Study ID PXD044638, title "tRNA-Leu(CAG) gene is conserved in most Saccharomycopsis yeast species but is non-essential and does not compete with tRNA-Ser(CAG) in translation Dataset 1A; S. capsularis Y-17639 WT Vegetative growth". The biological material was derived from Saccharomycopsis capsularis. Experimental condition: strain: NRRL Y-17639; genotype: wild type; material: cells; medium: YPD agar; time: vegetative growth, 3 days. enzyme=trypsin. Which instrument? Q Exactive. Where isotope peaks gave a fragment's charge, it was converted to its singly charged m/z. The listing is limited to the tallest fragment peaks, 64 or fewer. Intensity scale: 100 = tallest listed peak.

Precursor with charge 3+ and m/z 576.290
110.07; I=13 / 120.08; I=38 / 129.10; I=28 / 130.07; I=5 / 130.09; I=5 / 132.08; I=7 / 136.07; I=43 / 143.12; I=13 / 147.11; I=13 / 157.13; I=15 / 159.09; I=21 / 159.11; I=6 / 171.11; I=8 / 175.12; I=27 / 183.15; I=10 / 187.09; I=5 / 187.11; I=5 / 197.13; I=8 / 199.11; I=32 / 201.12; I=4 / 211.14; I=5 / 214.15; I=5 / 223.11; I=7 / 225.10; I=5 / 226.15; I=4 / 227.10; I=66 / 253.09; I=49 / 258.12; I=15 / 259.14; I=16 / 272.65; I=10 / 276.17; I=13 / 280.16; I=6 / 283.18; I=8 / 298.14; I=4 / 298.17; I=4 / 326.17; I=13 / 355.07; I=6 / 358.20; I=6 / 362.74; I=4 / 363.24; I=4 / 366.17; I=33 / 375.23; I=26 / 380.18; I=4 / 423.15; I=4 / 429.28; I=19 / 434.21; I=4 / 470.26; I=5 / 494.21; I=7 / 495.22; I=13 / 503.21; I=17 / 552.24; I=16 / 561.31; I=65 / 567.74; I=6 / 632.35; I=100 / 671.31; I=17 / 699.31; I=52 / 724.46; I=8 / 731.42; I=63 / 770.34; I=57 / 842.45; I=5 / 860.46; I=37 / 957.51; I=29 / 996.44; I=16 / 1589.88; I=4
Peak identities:
- 175.12: y1
- 276.17: y2
- 375.23: y3
- 561.31: y4
- 632.35: y5
- 731.42: y6
- 860.46: y7
- 957.51: y8
- 253.09: b2
- 366.17: b3
- 495.22: b4
- 552.24: b5
- 699.31: b6
- 770.34: b7
- 434.21: b8^2
- 996.44: b9
- 259.14: y2-17
- 272.65: y4-17^2
- 842.45: y7-18
- 470.26: y8-18^2
- 225.10: a2
- 671.31: a6
- 143.12: int. VA-28
- 171.11: int. VA
- 199.11: int. PE-28
- 201.12: int. VT
- 227.10: int. PE
- 258.12: int. AW
- 298.14: int. APE
- 326.17: int. PEV
- 110.07: H immonium
- 120.08: F immonium
- 159.09: W immonium
Proposed peptide: DHIEGFAPEVAWVTR
Confidence: firm
Molecular formula: C79H115N21O23
Theoretical neutral mass: 1725.8475 Da
Explained intensity: 76%
Bonds covered: 13 of 14
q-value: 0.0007
Neutral mass: 1725.848 Da
Order not fixed by the main ion series: D1-H2